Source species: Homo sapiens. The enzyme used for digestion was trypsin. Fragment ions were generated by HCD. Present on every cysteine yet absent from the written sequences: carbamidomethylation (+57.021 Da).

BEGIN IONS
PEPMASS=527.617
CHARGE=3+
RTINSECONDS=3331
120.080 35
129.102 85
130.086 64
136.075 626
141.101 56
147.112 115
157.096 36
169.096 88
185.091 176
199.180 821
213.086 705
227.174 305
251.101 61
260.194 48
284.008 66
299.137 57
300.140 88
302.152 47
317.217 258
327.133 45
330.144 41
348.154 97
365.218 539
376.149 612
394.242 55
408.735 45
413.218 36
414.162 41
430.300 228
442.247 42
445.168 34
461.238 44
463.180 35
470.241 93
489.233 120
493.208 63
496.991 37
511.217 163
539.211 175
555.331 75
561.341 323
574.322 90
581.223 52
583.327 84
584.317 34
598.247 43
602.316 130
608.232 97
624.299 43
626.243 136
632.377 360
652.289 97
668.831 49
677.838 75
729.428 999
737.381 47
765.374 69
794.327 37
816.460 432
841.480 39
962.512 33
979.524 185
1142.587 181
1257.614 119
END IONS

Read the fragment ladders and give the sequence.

Precursor: m/z 527.617; charge: 3+; neutral mass: 1579.829 Da.

The y series goes from the C-terminus, and its starting value is water plus a proton (19.018):
y1 147.112: +128.094 = K
y2 260.194: +113.082 = L/I
y3 317.217: +57.023 = G
y4 430.300: +113.083 = L/I
y5 561.341: +131.041 = M
y6 632.377: +71.036 = A
y7 729.428: +97.051 = P
y8 816.460: +87.032 = S
y9 979.524: +163.064 = Y
y10 1142.587: +163.063 = Y
y11 1257.614: +115.027 = D
Delta mass, final y ion to intact peptide (MH+): 323.22 = a gap that this step does not resolve

b ladder as read from the N-terminus, with a proton (1.007) as the base:
b2 227.174: +226.167 = perhaps L/I + L/I
b? 602.316: +375.142 = a gap that this step does not resolve
b? 765.374: +163.058 = Y

b 227.174 plus y 1257.614 differs from the neutral mass plus two protons by 97.06 = P

Reading, N- to C-terminus: (226.167 Da)PDYYSPAMLGLK (unresolved stretches are given as masses). I and L are not distinguished.

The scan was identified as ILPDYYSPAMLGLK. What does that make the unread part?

Gap 226.167 -> IL (226.168)
The peptide's calculated mass is 1579.832 Da.

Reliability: near certain, 99%
Peak labels: 147.112 (y1), 260.194 (y2), 317.217 (y3), 430.300 (y4), 561.341 (y5), 632.377 (y6), 729.428 (y7), 365.218 (y7²⁺), 816.460 (y8), 408.735 (y8²⁺), 979.524 (y9), 1142.587 (y10), 1257.614 (y11), 677.838 (y12²⁺), 227.174 (b2), 602.316 (b5), 765.374 (b6), 129.102 (y1-H2O), 130.086 (y1-NH3), 668.831 (y12-H2O²⁺), 199.180 (a2), 574.322 (a5), 737.381 (a6), 141.101 (int. PA-CO), 157.096 (int. SP-CO), 169.096 (int. PA), 185.091 (int. SP), 213.086 (int. PD), 251.101 (int. YS), 299.137 (int. YY-CO), 302.152 (int. MLG), 327.133 (int. YY), 330.144 (int. YSP-H2O), 348.154 (int. YSP), 376.149 (int. PDY), 413.218 (int. PAML), 414.162 (int. YYS), 470.241 (int. PAMLG), 489.233 (int. LPDY), 511.217 (int. YYSP), 539.211 (int. PDYY), 583.327 (int. PAMLGL), 626.243 (int. PDYYS), 136.075 (immonium Y)